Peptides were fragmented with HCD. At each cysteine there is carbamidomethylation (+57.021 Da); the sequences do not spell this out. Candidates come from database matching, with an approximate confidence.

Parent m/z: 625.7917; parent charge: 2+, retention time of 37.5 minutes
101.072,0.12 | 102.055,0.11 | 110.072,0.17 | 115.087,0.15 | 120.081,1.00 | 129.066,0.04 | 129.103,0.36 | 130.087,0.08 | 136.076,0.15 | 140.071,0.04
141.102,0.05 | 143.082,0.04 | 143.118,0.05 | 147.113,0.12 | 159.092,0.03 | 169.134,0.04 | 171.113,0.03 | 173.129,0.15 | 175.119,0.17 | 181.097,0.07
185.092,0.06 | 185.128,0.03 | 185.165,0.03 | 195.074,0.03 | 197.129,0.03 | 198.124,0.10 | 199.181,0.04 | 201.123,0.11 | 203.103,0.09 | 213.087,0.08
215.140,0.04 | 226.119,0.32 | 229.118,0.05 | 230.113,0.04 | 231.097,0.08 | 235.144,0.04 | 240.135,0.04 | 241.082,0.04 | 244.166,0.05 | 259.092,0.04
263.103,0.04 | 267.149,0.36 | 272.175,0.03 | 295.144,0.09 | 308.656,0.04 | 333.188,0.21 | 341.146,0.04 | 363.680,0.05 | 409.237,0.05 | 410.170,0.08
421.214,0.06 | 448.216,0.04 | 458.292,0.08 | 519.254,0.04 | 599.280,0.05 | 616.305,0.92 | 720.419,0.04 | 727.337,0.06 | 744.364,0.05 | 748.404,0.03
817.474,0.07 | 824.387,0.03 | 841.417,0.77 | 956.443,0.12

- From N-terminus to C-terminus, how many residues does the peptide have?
  It has 11 residues.

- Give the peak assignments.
  y1 +R 175.119, y3 +AS 333.188, y4 +D 448.216, y5 +A 519.254, y6 +P 616.305, y6++ 308.656, y7 +Q 744.364, y8 +P 841.417, y8++ 421.214, y9 +D 956.443, b2 +FF 295.144, b3 +D 410.170, y6-NH3 599.280, y7-NH3 727.337, y7-H2O++ 363.680, y8-NH3 824.387, a2 267.149, internal DP-CO 185.092, internal PQ-CO 198.124, internal DP 213.087, internal PQ 226.119, internal FD 263.103, internal DPQ 341.146, immonium Q 101.072, immonium F 120.081

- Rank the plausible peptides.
  FFDPQPADASR 0.99

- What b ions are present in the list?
  b2 and b3.

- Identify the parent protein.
  Oxidoreductase NAD-binding domain-containing protein 1 (OXNAD1, Q96HP4), residues 160 to 170.

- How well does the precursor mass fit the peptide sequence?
  Error in ppm: -3.1 (calculated m/z 625.7937).

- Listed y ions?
  y1, y3, y4, y5, y6, y7, y8 and y9.